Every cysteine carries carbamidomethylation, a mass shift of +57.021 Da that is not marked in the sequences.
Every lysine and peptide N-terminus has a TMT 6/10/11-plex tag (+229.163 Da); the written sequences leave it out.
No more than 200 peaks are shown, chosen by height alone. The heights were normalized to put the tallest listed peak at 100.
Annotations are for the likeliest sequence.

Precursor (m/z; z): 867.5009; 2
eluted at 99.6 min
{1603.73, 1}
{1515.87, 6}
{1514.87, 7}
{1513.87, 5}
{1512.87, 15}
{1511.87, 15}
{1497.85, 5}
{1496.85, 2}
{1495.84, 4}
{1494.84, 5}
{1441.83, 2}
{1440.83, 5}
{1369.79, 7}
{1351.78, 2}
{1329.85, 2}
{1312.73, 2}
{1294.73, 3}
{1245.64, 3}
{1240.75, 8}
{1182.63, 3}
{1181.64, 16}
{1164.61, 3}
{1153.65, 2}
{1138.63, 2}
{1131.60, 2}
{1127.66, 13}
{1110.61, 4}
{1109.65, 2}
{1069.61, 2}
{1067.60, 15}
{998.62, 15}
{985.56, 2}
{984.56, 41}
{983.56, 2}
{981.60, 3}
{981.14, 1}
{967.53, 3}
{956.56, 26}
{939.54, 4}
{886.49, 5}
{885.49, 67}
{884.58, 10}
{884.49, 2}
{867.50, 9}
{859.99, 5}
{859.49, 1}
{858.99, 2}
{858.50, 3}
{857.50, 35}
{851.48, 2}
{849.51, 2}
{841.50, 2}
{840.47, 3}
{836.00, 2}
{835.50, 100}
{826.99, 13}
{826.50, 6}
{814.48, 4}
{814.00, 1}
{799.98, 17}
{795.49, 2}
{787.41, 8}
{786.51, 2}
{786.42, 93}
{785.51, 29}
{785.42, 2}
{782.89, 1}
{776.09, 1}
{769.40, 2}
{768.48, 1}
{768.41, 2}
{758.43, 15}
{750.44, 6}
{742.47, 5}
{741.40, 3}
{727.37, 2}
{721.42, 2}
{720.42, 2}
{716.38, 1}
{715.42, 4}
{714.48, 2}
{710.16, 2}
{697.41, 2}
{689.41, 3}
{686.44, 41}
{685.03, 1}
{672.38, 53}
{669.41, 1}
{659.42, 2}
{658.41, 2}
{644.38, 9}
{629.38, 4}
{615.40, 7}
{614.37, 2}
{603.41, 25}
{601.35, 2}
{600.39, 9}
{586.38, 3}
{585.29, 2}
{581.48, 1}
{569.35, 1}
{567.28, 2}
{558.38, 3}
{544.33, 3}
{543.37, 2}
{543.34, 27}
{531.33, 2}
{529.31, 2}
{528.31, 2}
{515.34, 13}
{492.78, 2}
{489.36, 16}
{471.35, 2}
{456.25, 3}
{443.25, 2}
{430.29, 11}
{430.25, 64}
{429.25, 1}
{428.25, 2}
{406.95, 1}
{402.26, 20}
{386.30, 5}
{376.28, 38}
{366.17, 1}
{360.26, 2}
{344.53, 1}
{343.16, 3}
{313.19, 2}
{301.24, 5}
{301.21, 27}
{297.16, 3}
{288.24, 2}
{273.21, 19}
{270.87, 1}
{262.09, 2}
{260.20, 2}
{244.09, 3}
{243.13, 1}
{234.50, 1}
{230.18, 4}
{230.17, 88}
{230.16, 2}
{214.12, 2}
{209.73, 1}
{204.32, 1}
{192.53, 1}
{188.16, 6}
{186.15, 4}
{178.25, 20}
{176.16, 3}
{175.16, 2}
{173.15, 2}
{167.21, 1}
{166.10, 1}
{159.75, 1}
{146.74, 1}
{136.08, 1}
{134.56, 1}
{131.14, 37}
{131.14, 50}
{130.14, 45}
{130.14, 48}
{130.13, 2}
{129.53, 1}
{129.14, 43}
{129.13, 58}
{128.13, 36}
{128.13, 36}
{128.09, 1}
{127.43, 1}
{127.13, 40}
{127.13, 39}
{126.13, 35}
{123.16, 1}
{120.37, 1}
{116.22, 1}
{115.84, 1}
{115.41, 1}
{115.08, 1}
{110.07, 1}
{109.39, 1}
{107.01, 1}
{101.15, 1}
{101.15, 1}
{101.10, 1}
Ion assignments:
parent-64(2+) 835.50
b5 786.42
whole tag 230.17
b6 885.49
b2 430.25
tag reporter 129.13
b4 672.38
tag reporter 131.14
tag reporter 130.14
tag reporter 130.14
tag reporter 129.14
y4-64 686.44
b7 984.56
tag reporter 127.13
tag reporter 127.13
y1 376.28
tag reporter 131.14
tag reporter 128.13
tag reporter 128.13
tag reporter 126.13
a6 857.50
y5-64 785.51
b3 543.34
b1 301.21
a7 956.56
y3 603.41
a2 402.26
a1 273.21
y2 489.36
b9-64 1181.64
y7-64 998.62
a5 758.43
b8-64 1067.60
a3 515.34
y8-64 1127.66
y6-64 884.58
parent(2+) 867.50
a4 644.38
y9-64 1240.75
y10-64 1369.79
y4 750.44
b6 M+1 886.49
a6 M+1 858.50
b10-64 1294.73
b3 M+1 544.33
internal-EN 244.09
b7-17 967.53
b9 1245.64
internal-ENV 343.16
y3-17 586.38
internal-LENV 456.25
b5-17 769.40
b5-18 768.41
y5 849.51
internal-NV 214.12
parent-64(2+) M+1 836.00
y5-64 M+1 786.51
internal-NVV 313.19
internal-M[Oxidation]N 262.09
b7 M+1 985.56
tag reporter 130.13
y2-18 471.35
b8 1131.60
internal-EL 243.13
a6 M+2 859.49
Call: AELENVVM[Oxidation]NLK [99%]
Formula: C70[13C]8H134N16[15N]2O23S; Explained intensity: 80%; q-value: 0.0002; Source protein: FlgN family protein (Dhaf_4196, B8FTW1); Protein positions: 96-106; Taxon: Desulfitobacterium hafniense; Measured neutral mass: 1732.987 Da; Residues whose order the peaks leave open: none

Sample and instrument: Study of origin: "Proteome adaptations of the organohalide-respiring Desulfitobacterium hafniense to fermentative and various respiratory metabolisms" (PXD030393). Origin (species): Desulfitobacterium hafniense DCB-2. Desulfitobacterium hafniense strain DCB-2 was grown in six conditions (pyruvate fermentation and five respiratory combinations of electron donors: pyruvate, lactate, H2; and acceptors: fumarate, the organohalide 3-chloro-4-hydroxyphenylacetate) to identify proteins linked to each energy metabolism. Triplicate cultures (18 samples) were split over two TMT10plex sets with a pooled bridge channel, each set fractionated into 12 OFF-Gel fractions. Recorded for this sample: strain: DCB-2; material: cells; extract: OFF-Gel peptide fraction; fraction: 02. Protease used: trypsin. Which instrument and fragmentation? Orbitrap Fusion Lumos and HCD.